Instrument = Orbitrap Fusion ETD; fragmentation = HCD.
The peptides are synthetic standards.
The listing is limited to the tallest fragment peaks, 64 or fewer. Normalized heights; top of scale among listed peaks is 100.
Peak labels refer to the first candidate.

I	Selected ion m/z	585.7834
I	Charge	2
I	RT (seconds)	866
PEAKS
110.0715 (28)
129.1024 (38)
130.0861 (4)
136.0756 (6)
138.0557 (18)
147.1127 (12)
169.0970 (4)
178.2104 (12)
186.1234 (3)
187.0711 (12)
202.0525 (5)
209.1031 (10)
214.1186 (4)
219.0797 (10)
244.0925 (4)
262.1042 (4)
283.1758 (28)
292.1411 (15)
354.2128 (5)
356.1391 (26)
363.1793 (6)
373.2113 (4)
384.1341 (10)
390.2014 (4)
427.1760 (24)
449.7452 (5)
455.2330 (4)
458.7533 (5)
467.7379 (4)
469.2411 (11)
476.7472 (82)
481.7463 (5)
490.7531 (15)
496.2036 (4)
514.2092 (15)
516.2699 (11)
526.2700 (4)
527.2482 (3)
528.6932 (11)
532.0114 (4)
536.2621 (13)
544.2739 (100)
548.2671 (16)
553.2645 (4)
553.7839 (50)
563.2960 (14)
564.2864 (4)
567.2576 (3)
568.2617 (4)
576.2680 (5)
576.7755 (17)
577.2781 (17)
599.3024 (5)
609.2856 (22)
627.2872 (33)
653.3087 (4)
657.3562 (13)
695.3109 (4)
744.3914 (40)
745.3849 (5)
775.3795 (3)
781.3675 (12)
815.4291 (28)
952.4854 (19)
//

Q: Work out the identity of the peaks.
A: immonium H = 110.0715 | GK internal = 186.1234 | AD internal = 187.0711 | HA internal = 209.1031 | b2 = 219.0797 | y3-H2O = 244.0925 | y3 = 262.1042 | PGK internal = 283.1758 | b3-CH4SO = 292.1411 | PGKA internal = 354.2128 | b3 = 356.1391 | b4-CH4SO = 363.1793 | y4 = 390.2014 | b4 = 427.1760 | b9++ = 455.2330 | y10-H2O++ = 467.7379 | PGKAD internal = 469.2411 | y10++ = 476.7472 | b10-H2O++ = 481.7463 | b10++ = 490.7531 | b5 = 514.2092 | y6-NH3 = 527.2482 | y6 = 544.2739 | b11++ = 548.2671 | precursor-CH4SO++ = 553.7839 | b6-CH4SO = 563.2960 | precursor-H2O++ = 576.7755 | precursor-H2O++ iso1 = 577.2781 | a6 = 599.3024 | b6-H2O = 609.2856 | b6 = 627.2872 | y7 = 657.3562 | y8 = 744.3914 | y8 iso1 = 745.3849 | b8 = 781.3675 | y9 = 815.4291 | y10 = 952.4854

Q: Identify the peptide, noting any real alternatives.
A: AM[Oxidation]HASLPGKADG
Reliability: 0.99

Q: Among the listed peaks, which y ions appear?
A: y3, y4, y6, y7, y8, y9 and y10.